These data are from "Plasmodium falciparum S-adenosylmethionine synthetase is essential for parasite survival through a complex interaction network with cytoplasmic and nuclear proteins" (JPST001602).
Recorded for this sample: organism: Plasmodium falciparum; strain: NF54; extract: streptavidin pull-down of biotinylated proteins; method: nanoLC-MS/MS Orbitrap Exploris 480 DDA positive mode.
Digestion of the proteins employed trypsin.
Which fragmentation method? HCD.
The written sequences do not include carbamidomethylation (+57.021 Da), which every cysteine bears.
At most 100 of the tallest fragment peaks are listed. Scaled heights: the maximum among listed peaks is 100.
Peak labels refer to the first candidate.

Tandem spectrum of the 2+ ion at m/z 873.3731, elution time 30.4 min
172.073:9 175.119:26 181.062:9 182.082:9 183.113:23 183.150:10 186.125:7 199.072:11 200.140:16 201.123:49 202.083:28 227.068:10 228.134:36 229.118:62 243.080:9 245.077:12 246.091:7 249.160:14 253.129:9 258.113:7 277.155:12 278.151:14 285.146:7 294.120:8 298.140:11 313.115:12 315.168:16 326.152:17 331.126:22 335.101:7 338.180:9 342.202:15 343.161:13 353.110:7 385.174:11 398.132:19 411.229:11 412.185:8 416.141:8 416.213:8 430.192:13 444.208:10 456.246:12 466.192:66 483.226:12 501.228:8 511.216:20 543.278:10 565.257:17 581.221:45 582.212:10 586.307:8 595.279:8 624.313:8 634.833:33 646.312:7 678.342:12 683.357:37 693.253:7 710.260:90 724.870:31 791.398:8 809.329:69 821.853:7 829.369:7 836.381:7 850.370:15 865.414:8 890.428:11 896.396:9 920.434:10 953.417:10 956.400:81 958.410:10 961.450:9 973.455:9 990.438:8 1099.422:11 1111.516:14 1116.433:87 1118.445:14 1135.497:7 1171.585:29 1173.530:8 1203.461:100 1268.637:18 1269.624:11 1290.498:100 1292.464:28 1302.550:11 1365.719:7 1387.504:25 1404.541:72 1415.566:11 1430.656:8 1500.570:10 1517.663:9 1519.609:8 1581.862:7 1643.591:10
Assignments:
| m/z | ion |
|---|---|
| 175.119 | y1 +R |
| 466.192 | y3 +CM |
| 581.221 | y4 +D |
| 710.260 | y5 +E |
| 809.329 | y6 +V |
| 956.400 | y7 +F |
| 1116.433 | y8 +C |
| 1203.461 | y9 +S |
| 1290.498 | y10 +S |
| 1404.541 | y11 +N |
| 229.118 | b2 +LD |
| 342.202 | b3 +I |
| 456.246 | b4 +N |
| 543.278 | b5 +S |
| 1387.504 | y11-NH3 |
| 201.123 | a2 |
| 200.140 | int. IN-CO |
| 202.083 | int. NS |
| 227.068 | int. ED-H2O |
| 228.134 | int. IN |
| 245.077 | int. ED |
| 315.168 | int. INS |
| 335.101 | int. SSC |
| 343.161 | int. DIN |
| 430.192 | int. DINS |
First choice: LDINSSCFVEDCMR
Posterior probability: 99%
Other candidates: none in contention
Precursor mass error: +5.6 ppm; Explained intensity: 54%; Bond coverage: 11 of 13